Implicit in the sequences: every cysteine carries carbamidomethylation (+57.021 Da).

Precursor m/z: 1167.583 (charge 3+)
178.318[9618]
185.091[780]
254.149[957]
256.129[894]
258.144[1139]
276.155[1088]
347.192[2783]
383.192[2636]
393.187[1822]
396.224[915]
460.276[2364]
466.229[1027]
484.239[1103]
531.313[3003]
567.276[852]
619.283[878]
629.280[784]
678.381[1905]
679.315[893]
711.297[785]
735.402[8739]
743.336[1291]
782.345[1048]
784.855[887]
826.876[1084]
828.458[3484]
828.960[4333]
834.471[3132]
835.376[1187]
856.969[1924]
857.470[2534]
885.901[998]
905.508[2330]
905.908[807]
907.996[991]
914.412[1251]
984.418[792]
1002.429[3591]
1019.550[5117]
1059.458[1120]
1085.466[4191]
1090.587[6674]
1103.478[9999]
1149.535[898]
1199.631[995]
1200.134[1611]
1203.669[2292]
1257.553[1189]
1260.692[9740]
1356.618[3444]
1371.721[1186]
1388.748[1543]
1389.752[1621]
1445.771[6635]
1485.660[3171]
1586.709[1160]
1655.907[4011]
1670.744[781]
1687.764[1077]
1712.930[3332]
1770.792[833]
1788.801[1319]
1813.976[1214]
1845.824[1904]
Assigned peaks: y(2) at 276.155, y(3) at 347.192, y(4) at 460.276, y(5) at 531.313, y(6) at 678.381, y(7) at 735.402, y(8) at 834.471, y(9) at 905.508, y(10) at 1019.550, y(11) at 1090.587, y(12) at 1203.669, y(13) at 1260.692, y(14) at 1388.748, y(15) at 1445.771, y(17) at 1655.907, y(17)^2 at 828.458, y(18) at 1712.930, y(18)^2 at 856.969, y(19) at 1813.976, y(25)^2 at 1199.631, b(3) at 256.129, b(4) at 393.187, b(6) at 619.283, b(7) at 782.345, b(9) at 1002.429, b(10) at 1103.478, b(12) at 1257.553, b(12)^2 at 629.280, b(13) at 1356.618, b(14) at 1485.660, b(14)^2 at 743.336, b(15) at 1586.709, b(16) at 1687.764, b(17) at 1788.801, b(18) at 1845.824, b(23)^2 at 1149.535, y(2)-H2O at 258.144, y(14)-NH3 at 1371.721, b(9)-H2O at 984.418, b(10)-H2O at 1085.466, b(15)-H2O^2 at 784.855, b(16)-H2O^2 at 835.376, b(17)-H2O at 1770.792, b(17)-H2O^2 at 885.901, b(18)-H2O^2 at 914.412, int PGV at 254.149, int PGVE at 383.192, int PLGQ at 396.224, int PGVET at 484.239, int PEYGYT at 711.297, y(17)^2 isotope at 828.960, y(18)^2 isotope at 857.470, y(25)^2 isotope at 1200.134, y(14) isotope at 1389.752
Plausible peptides:
1. TPGHPEYGYTPGVETTTGPLGQGLANAVGFALAEK (0.99)
Modifications: none
Molecular formula: C157H238N40O51
Calculated mass: 3499.7260 Da
Matched intensity: 88%
Bond coverage: 27 of 34
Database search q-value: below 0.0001
Precursor neutral mass: 3499.727 Da
Order not shown by the fragments: T1-G3, P5-E6, G8-Y9, P11-G12, P19-L20, E34-K35

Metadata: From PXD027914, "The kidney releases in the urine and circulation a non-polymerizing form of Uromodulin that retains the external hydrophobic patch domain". Recorded for this sample: organism: Homo sapiens; method: Orbitrap Fusion Lumos, trypsin digest, EThcD. The proteins had been digested by trypsin. The spectra were recorded with HCD fragmentation.